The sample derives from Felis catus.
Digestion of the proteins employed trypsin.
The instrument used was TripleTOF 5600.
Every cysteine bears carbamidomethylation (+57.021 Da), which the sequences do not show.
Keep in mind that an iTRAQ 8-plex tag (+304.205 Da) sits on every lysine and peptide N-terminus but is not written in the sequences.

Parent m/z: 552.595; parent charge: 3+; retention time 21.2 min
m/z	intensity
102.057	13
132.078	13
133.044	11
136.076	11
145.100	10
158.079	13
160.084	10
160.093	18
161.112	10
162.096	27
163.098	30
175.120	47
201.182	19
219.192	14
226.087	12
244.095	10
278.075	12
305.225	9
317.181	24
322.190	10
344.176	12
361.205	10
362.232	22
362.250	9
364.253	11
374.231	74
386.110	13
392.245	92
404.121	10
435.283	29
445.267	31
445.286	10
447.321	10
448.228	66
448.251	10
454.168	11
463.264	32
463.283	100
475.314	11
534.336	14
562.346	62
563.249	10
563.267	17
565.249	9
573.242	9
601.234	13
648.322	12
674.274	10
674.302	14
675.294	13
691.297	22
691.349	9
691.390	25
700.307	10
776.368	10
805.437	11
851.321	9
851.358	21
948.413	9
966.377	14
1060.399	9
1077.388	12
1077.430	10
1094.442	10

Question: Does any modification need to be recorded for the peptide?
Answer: None to report.

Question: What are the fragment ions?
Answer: [(175.120, "y1"), (361.205, "y2"), (448.228, "y3"), (563.249, "y4"), (851.358, "y6"), (1094.442, "y8"), (392.245, "b1"), (463.283, "b2"), (562.346, "b3"), (691.390, "b4"), (805.437, "b5"), (344.176, "y2-NH3"), (674.302, "y5-NH3"), (1077.388, "y8-NH3"), (445.267, "b2-H2O"), (364.253, "a1"), (435.283, "a2"), (244.095, "EN internal"), (404.121, "ENC internal"), (133.044, "imm C(cam)")]

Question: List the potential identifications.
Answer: SAVENCQDSWR (0.99)

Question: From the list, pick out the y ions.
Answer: y1, y2, y3, y4, y6 and y8.